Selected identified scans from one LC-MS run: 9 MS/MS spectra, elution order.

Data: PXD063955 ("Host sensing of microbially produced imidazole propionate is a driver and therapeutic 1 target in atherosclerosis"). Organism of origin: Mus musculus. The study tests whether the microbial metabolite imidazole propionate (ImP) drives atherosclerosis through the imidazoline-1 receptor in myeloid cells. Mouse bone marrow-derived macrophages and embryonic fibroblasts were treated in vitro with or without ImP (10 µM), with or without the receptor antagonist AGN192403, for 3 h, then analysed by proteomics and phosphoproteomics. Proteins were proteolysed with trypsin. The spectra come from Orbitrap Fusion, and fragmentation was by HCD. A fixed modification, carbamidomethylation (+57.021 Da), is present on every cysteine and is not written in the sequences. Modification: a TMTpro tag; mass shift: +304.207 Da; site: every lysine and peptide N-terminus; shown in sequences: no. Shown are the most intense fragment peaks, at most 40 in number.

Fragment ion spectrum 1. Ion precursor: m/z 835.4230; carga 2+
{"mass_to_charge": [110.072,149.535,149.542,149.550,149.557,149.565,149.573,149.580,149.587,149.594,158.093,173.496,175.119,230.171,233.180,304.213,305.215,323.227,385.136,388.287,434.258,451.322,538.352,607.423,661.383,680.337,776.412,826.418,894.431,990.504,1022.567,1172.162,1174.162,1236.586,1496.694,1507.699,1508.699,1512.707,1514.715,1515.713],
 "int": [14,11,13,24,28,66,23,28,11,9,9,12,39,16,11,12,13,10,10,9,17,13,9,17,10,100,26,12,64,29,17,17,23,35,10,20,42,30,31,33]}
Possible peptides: {"EGGIDVDTFQER": "90%"}
Mods: only the fixed ones
Chemical formula: C65[13C]7H113N17[15N]2O26
Theoretical neutral mass: 1668.8280 Da
Measured neutral mass: 1668.831 Da
Order not fixed by the main ion series: G2-I4, V6-D7, T8-E11
Marked peaks: 158.093 [y1-17], 175.119 [y1], 305.215 [cleaved tag], 434.258 [b1], 661.383 [b4], 680.337 [y5], 776.412 [b5], 826.418 [precursor-18(2+)], 894.431 [y7], 990.504 [b7], 1236.586 [y11]

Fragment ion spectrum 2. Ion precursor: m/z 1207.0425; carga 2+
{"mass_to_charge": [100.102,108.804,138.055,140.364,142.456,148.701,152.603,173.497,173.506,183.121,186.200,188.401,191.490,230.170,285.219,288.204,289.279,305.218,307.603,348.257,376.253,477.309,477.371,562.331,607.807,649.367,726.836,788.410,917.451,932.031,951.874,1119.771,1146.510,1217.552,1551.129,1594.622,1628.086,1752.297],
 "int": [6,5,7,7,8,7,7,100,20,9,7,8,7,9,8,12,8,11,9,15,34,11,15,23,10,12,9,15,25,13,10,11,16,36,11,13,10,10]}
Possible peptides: {"AWSTGNCDAGGDEWGQEIR": "90%"}
Mods: only the fixed ones
Chemical formula: C95[13C]7H150N28[15N]2O36S
Theoretical neutral mass: 2412.0725 Da
Measured neutral mass: 2412.070 Da
Order not fixed by the main ion series: T4-D8, G10-D12, W14-E17, I18-R19
Marked peaks: 288.204 [y2], 305.218 [cleaved tag], 348.257 [a1], 376.253 [b1], 562.331 [b2], 649.367 [b3], 788.410 [y6], 917.451 [y7], 1146.510 [y10], 1217.552 [y11]

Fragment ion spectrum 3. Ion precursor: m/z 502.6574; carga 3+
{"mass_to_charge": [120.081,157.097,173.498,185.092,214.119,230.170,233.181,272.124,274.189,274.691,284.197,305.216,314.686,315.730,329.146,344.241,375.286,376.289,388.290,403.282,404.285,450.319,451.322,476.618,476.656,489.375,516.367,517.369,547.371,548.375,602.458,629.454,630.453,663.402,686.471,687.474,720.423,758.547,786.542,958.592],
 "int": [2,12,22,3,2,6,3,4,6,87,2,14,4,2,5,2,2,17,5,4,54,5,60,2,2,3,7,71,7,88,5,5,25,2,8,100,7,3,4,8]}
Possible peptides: {"VLLGVGDPK": "99%"}
Mods: only the fixed ones
Chemical formula: C57[13C]14H122N12[15N]4O18
Theoretical neutral mass: 1504.9474 Da
Measured neutral mass: 1504.950 Da
Order not fixed by the main ion series: none
Marked peaks: 157.097 [internal GV], 214.119 [internal GVG], 272.124 [internal VGD], 274.691 [y2(2+)], 284.197 [internal LLG], 305.216 [cleaved tag], 329.146 [internal GVGD], 376.289 [a1], 404.285 [b1], 451.322 [y1], 489.375 [a2], 517.369 [b2], 548.375 [y2], 602.458 [a3], 630.453 [b3], 663.402 [y3], 687.474 [b4], 720.423 [y4], 758.547 [a5], 786.542 [b5], 958.592 [b7]

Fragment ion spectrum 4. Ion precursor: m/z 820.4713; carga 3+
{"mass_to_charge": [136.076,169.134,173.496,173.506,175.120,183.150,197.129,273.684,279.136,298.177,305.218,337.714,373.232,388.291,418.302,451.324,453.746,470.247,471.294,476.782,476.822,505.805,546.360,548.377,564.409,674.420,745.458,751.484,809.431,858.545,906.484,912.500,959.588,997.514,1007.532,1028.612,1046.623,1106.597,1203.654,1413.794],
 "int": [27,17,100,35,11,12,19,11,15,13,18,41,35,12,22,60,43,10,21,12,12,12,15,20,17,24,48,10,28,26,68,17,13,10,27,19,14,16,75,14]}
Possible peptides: {"IQQALTSPLPVTPPLEGTHR": "99%"}
Mods: only the fixed ones
Chemical formula: C104[13C]7H184N28[15N]2O32
Theoretical neutral mass: 2458.3868 Da
Measured neutral mass: 2458.392 Da
Order not fixed by the main ion series: P8-L9, P14-E16, G17-H19
Marked peaks: 169.134 [internal PV-28], 175.120 [y1], 197.129 [internal PV], 298.177 [internal SPL], 305.218 [cleaved tag], 418.302 [b1], 453.746 [y8(2+)], 470.247 [y4], 546.360 [b2], 674.420 [b3], 745.458 [b4], 809.431 [y7], 858.545 [b5], 906.484 [y8], 959.588 [b6], 1007.532 [y9], 1028.612 [b7-18], 1046.623 [b7], 1106.597 [y10], 1203.654 [y11], 1413.794 [y13]

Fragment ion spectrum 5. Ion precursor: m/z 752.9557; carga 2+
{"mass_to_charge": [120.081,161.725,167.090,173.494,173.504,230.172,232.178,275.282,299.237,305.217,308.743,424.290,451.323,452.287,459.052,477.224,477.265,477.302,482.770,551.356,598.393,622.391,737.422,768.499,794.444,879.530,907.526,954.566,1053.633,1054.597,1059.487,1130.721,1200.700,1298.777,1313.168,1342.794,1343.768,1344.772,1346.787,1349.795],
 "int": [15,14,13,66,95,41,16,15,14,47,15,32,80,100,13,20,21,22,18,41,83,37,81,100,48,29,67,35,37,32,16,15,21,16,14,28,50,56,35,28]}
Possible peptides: {"FVADGIFK": "99%"}
Mods: only the fixed ones
Chemical formula: C60[13C]14H115N11[15N]4O17
Theoretical neutral mass: 1503.8946 Da
Measured neutral mass: 1503.897 Da
Order not fixed by the main ion series: none
Marked peaks: 120.081 [imm(F)], 305.217 [cleaved tag], 424.290 [a1], 451.323 [y1], 452.287 [b1], 551.356 [b2], 598.393 [y2], 622.391 [b3], 737.422 [b4], 768.499 [y4], 794.444 [b5], 879.530 [a6], 907.526 [b6], 954.566 [y6], 1053.633 [y7], 1054.597 [b7]

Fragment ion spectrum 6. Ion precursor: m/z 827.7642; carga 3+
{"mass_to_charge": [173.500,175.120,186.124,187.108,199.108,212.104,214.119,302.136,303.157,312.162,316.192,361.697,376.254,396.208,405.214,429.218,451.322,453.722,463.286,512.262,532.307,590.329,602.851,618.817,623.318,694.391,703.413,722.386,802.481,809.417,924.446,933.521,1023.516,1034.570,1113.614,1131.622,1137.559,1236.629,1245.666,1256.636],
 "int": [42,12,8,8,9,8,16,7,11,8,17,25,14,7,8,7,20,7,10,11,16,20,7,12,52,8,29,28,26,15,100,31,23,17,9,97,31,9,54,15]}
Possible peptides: {"ASCVSDVNVNPTMVISNTLR": "99%"}
Mods: only the fixed ones
Chemical formula: C97[13C]7H178N28[15N]2O35S2
Theoretical neutral mass: 2480.2688 Da
Measured neutral mass: 2480.271 Da
Order not fixed by the main ion series: S16-L19
Marked peaks: 175.120 [y1], 186.124 [y3-18(2+)], 187.108 [internal VS], 199.108 [internal PT], 212.104 [internal NP], 214.119 [internal VN], 302.136 [internal VSD], 376.254 [b1], 429.218 [internal PTMV], 463.286 [b2], 590.329 [y5], 623.318 [b3], 694.391 [a4], 703.413 [y6], 722.386 [b4], 802.481 [y7], 809.417 [b5], 924.446 [b6], 933.521 [y8], 1023.516 [b7], 1034.570 [y9], 1113.614 [y10-18], 1131.622 [y10], 1137.559 [b8], 1236.629 [b9], 1245.666 [y11]

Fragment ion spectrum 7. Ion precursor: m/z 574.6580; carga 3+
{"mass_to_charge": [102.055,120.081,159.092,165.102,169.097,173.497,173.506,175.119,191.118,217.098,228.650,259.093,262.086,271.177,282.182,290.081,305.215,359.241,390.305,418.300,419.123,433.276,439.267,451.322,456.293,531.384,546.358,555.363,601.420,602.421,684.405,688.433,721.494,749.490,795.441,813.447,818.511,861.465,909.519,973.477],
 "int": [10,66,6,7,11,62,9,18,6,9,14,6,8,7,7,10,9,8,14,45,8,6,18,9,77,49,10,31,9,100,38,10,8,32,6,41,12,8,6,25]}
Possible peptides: {"LIAFCEEVPALR": "99%"}
Mods: only the fixed ones
Chemical formula: C72[13C]7H129N17[15N]2O21S
Theoretical neutral mass: 1720.9507 Da
Measured neutral mass: 1720.952 Da
Order not fixed by the main ion series: A10-L11
Marked peaks: 102.055 [imm(E)], 120.081 [imm(F)], 169.097 [internal PA], 175.119 [y1], 228.650 [y4(2+)], 259.093 [internal EE], 262.086 [internal CE-28], 271.177 [y2-17], 282.182 [internal PAL], 290.081 [internal CE], 305.215 [cleaved tag], 359.241 [y3], 390.305 [a1], 418.300 [b1], 419.123 [internal CEE], 439.267 [y4-17], 456.293 [y4], 531.384 [b2], 555.363 [y5], 602.421 [b3], 684.405 [y6], 721.494 [a4], 749.490 [b4], 795.441 [y7-18], 813.447 [y7], 909.519 [b5], 973.477 [y8]

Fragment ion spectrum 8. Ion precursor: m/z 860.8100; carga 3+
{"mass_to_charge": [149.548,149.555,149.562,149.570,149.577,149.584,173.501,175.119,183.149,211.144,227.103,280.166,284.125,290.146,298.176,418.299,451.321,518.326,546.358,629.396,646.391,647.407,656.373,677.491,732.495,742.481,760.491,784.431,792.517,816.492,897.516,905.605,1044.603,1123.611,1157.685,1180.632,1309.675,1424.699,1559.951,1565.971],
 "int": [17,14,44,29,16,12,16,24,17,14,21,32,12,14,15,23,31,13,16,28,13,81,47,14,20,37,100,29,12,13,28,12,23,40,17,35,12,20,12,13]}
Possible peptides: {"LGATIPLSVDEGPELQGPVIDR": "99%"}
Mods: only the fixed ones
Chemical formula: C108[13C]7H191N27[15N]2O37
Theoretical neutral mass: 2579.4131 Da
Measured neutral mass: 2579.408 Da
Order not fixed by the main ion series: G2-A3, P6-V9, P13-E14, G17-I20
Marked peaks: 175.119 [y1], 183.149 [internal IP-28], 211.144 [internal IP], 227.103 [internal PE], 280.166 [internal PLS-18], 284.125 [internal EGP], 290.146 [y2], 298.176 [internal PLS], 418.299 [b1], 546.358 [b3], 629.396 [b4-18], 647.407 [b4], 656.373 [y6], 732.495 [a5], 742.481 [b5-18], 760.491 [b5], 784.431 [y7], 897.516 [y8], 1123.611 [y10], 1180.632 [y11], 1309.675 [y12], 1424.699 [y13]
Further peaks fit a co-eluting peptide: NVQGIIDILK/2 at m/z 861.05, with 451.321 [y1], 518.326 [b2], 677.491 [y3], 792.517 [y4], 816.492 [b5], 905.605 [y5], 1044.603 [b7], 1157.685 [b8]

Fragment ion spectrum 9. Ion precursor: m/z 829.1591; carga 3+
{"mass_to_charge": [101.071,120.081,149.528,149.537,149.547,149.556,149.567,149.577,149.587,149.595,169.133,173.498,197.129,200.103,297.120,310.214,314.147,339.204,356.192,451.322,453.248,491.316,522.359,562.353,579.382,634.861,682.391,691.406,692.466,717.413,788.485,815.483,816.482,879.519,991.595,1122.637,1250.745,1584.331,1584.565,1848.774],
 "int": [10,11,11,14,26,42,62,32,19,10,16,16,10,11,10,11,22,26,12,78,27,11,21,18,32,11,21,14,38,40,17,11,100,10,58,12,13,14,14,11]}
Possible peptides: {"VSPEVPLQNILPVICAK": "90%"}
Mods: only the fixed ones
Chemical formula: C101[13C]14H195N23[15N]4O30S
Theoretical neutral mass: 2484.4635 Da
Measured neutral mass: 2484.455 Da
Order not fixed by the main ion series: V1-S2, P3-E4, P6-L11, P12-I14
Marked peaks: 101.071 [imm(Q)], 310.214 [internal VPL], 339.204 [internal PLQ], 356.192 [internal LQN], 451.322 [y1], 453.248 [internal PLQN], 491.316 [b2], 522.359 [y2], 682.391 [y3], 717.413 [b4], 788.485 [a5], 816.482 [b5], 991.595 [y6]